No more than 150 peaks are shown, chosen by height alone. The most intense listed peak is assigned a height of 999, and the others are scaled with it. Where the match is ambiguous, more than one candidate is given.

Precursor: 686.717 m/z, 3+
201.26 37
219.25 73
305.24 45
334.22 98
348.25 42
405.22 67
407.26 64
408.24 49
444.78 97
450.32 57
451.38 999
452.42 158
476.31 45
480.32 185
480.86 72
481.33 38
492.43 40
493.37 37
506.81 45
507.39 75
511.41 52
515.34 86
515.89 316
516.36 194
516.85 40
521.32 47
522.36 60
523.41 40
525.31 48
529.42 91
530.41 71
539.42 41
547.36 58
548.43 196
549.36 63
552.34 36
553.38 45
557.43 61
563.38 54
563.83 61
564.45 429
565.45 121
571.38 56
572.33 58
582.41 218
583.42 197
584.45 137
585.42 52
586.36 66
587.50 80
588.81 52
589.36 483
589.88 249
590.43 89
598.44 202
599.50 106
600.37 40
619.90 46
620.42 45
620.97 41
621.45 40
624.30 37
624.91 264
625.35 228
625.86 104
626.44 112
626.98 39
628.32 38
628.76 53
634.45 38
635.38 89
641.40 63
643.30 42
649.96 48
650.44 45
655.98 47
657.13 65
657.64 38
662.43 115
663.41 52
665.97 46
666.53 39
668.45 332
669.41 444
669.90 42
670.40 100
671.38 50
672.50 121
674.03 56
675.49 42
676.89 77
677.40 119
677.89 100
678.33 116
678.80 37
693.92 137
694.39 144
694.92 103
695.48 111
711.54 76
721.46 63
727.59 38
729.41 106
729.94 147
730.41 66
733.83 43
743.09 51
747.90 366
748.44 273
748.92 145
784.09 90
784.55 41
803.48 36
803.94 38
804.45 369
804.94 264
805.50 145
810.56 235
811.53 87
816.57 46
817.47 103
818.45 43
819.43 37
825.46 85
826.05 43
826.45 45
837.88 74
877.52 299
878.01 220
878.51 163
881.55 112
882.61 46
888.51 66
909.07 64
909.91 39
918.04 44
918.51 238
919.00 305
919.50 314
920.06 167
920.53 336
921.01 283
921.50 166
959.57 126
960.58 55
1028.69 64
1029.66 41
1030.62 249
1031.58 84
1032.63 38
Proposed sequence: (itraq8)-SNDPVAAAFADMLK(itraq8) (90%)
PTMs: an iTRAQ 8-plex tag on the N-terminus and an iTRAQ 8-plex tag on K14 | Molecular formula: C77[13C]14H148N22[15N]2O27S | Calculated mass: 2057.1077 Da | Bond coverage: 8 of 13 | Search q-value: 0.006 | Protein match: Tropomodulin 3 (Tmod3, F7F0R0) | Residues: 239-252 | Taxon: Rattus norvegicus | Precursor neutral mass: 2057.129 Da | Residues the ladder does not order: S1-V5, D11-M12
Fragment annotation:
y(1)	451.38
b(9) 2+	589.36
y(2)	564.45
b(13) 2+	804.45
b(12) 2+	747.90
b(8) 2+	515.89
b(10) 2+	624.91
b(8)	1030.62
y(4)	810.56
b(7) 2+	480.32
y(1) iso1	452.42
b(7)	959.57
y(2) iso1	565.45
y(5)	881.55
b(5)	817.47
y(4) iso1	811.53
b(8) iso1	1031.58
b(6)	888.51
y(6)	1028.69
b(7) iso1	960.58
y(5) iso1	882.61
b(5) iso1	818.45
y(6) iso1	1029.66

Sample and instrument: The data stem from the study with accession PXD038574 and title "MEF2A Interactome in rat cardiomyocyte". Derived from Rattus norvegicus. Proteins were subjected to digestion with trypsin. Instrument: Orbitrap Fusion, CID. The fragment scans are low resolution (about ±0.5 m/z).